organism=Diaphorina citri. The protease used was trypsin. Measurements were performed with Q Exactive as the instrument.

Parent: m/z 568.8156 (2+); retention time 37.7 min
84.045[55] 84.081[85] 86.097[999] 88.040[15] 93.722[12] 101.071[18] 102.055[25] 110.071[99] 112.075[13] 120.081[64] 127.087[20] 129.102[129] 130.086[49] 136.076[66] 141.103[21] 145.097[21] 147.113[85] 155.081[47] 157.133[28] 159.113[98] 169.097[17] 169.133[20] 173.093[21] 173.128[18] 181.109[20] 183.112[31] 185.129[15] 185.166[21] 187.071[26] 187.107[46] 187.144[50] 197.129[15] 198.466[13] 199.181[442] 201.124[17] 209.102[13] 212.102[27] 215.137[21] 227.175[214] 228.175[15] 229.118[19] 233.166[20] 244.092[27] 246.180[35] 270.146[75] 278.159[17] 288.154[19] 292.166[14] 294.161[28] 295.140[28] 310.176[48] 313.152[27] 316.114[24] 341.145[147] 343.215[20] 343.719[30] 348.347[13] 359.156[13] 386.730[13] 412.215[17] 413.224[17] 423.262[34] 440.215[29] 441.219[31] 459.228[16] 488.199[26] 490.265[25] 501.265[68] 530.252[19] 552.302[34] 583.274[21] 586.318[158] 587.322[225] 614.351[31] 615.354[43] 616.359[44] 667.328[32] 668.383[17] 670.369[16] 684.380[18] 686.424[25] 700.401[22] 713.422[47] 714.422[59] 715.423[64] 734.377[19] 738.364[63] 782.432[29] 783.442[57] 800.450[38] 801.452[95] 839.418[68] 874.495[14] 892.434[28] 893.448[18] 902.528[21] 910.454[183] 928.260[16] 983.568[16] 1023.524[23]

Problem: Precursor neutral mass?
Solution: Subtract 1.00728 from the m/z and multiply the result by 2: 1135.617 Da.

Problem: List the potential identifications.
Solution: LLATADELYK
ID confidence: very strong

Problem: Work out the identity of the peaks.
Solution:
ion	m/z
y1	147.113
y2	310.176
y3	423.262
y4	552.302
y5	667.328
y6	738.364
y7	839.418
y8	910.454
y9	1023.524
b2	227.175
y1-18	129.102
y1-17	130.086
y2-18	292.166
y8-18	892.434
a2	199.181
internal AT-28	145.097
internal AT-18	155.081
internal LA-28	157.133
internal AT	173.093
internal LA	185.129
internal AD	187.071
internal ADE	316.114
internal ATAD	359.156
Imm-E-18	84.045
Imm-K-17	84.081
Imm-L/I	86.097
Imm-D	88.040
Imm-E	102.055
Imm-Y	136.076

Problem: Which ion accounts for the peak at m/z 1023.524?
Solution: You are looking at y9 at m/z 1023.524, which corresponds to the last 9 residues (LATADELYK), charge 1+.

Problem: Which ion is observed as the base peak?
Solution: At m/z 86.097 the ion is Imm-L/I, which denotes the immonium ion of leucine or isoleucine.